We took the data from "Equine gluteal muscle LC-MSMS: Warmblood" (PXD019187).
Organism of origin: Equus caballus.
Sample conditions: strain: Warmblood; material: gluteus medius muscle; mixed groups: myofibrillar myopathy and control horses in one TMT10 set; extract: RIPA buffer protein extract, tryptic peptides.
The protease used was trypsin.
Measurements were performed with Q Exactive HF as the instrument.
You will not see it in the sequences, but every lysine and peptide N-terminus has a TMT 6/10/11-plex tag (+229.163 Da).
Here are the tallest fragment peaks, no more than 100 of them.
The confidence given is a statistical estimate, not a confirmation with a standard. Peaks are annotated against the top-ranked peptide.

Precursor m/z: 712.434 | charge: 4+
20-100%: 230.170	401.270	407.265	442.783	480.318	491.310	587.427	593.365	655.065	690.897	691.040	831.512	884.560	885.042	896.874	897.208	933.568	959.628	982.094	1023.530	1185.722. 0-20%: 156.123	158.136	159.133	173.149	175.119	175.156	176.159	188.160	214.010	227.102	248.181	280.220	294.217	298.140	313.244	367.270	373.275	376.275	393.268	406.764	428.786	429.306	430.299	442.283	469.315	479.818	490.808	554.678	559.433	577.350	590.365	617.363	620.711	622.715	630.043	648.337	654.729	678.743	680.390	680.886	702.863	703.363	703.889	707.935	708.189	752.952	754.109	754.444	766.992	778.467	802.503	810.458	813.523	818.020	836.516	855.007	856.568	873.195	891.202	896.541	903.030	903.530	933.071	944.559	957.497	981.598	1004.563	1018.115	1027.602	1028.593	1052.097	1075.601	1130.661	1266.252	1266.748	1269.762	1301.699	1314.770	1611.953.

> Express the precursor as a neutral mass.
M = (m/z − 1.00728) × 4 = 2845.707 Da.

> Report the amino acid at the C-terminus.
Lysine [K].

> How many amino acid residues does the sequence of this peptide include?
Its length is 15 residues.

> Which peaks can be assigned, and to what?
376.28 y1+ | 367.27 y2++ | 959.63 y4+ | 480.32 y4++ | 1185.72 y6+ | 593.37 y6++ | 1314.77 y7+ | 836.52 y8++ | 885.04 y9++ | 590.37 y9+++ | 933.57 y10++ | 622.72 y10+++ | 982.09 y11++ | 655.07 y11+++ | 678.74 y12+++ | 1130.66 y14++ | 754.11 y14+++ | 587.43 b1+ | 294.22 b1++ | 813.52 b3+ | 407.27 b3++ | 884.56 b4+ | 442.78 b4++ | 491.31 b5++ | 766.99 b8++ | 831.51 b9++ | 554.68 b9+++ | 944.56 b11++ | 630.04 b11+++ | 559.43 a1+ | 856.57 a4+ | 707.94 precursor-H2O++++ | 708.19 precursor-NH3++++ | 227.10 int. PE | 298.14 int. PEA | 778.47 int. PPPKE | 810.46 int. PKEPE | 230.17 tag ion | 754.44 y14+++ isotope

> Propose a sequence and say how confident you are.
KPEAPPPKEPEPEKK
Reliability: confident

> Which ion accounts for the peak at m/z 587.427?
m/z 587.427 is due to b1+, that is, the first residue (K), charge 1+.

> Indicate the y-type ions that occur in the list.
y1, y2, y4, y6, y7, y8, y9, y10, y11, y12 and y14.

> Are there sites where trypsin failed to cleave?
Missed cleavages: 2; C-terminal to K8 and K14.